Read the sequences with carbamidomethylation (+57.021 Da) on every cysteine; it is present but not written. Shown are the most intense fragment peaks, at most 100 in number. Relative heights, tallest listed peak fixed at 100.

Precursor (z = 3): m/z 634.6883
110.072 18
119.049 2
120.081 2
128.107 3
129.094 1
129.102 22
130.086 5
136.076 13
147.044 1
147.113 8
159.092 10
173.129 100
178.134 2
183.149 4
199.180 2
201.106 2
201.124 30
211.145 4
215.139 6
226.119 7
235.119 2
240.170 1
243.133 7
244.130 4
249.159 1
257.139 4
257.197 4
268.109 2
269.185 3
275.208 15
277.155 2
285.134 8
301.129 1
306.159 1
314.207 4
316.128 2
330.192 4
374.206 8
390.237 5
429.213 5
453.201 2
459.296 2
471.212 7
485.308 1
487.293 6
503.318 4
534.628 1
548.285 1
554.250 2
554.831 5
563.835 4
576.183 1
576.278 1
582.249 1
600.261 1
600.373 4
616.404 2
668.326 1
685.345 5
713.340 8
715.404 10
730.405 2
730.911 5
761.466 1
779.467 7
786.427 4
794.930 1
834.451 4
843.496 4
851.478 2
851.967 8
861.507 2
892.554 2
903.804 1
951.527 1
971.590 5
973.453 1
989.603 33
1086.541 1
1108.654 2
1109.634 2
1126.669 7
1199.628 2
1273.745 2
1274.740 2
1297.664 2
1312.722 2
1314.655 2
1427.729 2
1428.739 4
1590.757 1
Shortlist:
  SLLEWFHPLYLLDKK: near certain, 99%
Calculated mass: 1901.0451 Da; Mass error: -1.1 ppm; Share of listed intensity explained: 79%; Cleavages seen: 12 of 14; Species: Homo sapiens; Observed mass: 1901.043 Da; Order not shown by the fragments: S1-L2, W5-F6
Fragment annotation:
110.072 → immonium H
120.081 → immonium F
129.102 → y1-H2O
130.086 → y1-NH3
136.076 → immonium Y
147.113 → y1
159.092 → immonium W
173.129 → a2
183.149 → internal PL-CO
201.124 → b2
211.145 → internal PL
215.139 → internal LE-CO
235.119 → internal HP
243.133 → internal LE
244.130 → internal DK
249.159 → internal LY-CO
257.139 → internal FH-CO
257.197 → y2-H2O
275.208 → y2
277.155 → internal LY
285.134 → internal FH
314.207 → b3
316.128 → internal EW
374.206 → internal PLY
390.237 → y3
429.213 → internal LEW
471.212 → internal WFH
485.308 → y4-H2O
487.293 → internal PLYL
503.318 → y4
554.831 → y9-H2O++
563.835 → y9++
576.278 → internal LEWF
600.261 → internal EWFH
600.373 → internal PLYLL
616.404 → y5
715.404 → internal PLYLLD
730.405 → y11++
779.467 → y6
794.930 → y12++
851.478 → y13++
892.554 → y7
951.527 → prec++
971.590 → y8-H2O
989.603 → y8
1108.654 → y9-H2O
1109.634 → y9-NH3
1126.669 → y9

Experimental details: Source organism: Homo sapiens. Fragment ions were generated by HCD.